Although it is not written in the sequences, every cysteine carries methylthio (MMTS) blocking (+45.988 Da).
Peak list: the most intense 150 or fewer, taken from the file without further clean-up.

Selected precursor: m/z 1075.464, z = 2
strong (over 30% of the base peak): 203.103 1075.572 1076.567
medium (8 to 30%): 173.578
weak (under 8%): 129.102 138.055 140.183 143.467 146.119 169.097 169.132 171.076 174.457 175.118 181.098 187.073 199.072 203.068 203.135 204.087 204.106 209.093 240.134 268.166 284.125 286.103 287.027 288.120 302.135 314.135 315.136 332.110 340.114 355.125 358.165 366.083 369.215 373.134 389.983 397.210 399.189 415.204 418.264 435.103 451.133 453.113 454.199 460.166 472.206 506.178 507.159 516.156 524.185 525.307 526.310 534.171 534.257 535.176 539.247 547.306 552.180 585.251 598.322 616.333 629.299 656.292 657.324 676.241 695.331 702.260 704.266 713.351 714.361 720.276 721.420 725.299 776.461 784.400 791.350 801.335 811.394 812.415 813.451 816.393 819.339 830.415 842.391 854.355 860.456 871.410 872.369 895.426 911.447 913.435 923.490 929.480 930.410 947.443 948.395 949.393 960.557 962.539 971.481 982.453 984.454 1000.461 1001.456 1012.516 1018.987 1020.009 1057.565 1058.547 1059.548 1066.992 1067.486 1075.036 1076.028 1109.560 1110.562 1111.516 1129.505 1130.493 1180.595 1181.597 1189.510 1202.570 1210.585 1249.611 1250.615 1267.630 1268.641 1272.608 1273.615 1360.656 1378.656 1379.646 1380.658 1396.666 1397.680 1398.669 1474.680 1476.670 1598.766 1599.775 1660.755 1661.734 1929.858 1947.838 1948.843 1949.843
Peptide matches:
* VSDCTPAVEKPVSDADASEPS - 90%
PTMs: only the fixed ones
Intensity explained: 22%
Backbone bonds with an ion: 10 of 20
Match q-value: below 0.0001
Observed mass: 2148.913 Da
Residues the ladder does not order: V1-D3, P6-A7, K10-V12, S13-D14, A15-D16, A17-E19, P20-S21
Ions assigned:
169.097: b2-18
203.103: y2
204.106: y2 iso1
268.166: int(PAV)
284.125: b3-18
288.120: int(ASE)
302.135: b3
314.135: y3-18
315.136: y3-18 iso1
366.083: int(DCT)
369.215: int(TPAV)
397.210: int(PAVE)
399.189: int(PVSD)
451.133: b4
453.113: int(SDCT)
472.206: y5-18
524.185: a5
525.307: int(PAVEK)
526.310: int(PAVEK) iso1
534.171: b5-18
535.176: b5-18 iso1
552.180: b5
702.260: b7-18
720.276: b7
791.350: a8
801.335: b8-18
819.339: b8
948.395: b9
949.393: b9 iso1
1202.570: y12
1272.608: b12
1273.615: b12 iso1
1474.680: b14
1598.766: y16
1599.775: y16 iso1
1660.755: b16
1929.858: b19-18
1947.838: b19
1948.843: b19 iso1
1949.843: b19 iso2

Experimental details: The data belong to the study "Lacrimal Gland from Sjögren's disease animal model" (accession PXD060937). The sample derives from Mus musculus. Sample conditions: material: lacrimal gland; strain: NOR/LtJ (NOD-derived); health: Sjögren's disease model (dry eye); time: 38 weeks of age; extract: urea lysate, S-Trap tryptic digest. Cleaved with trypsin. Which instrument and fragmentation? Orbitrap Fusion ETD and HCD.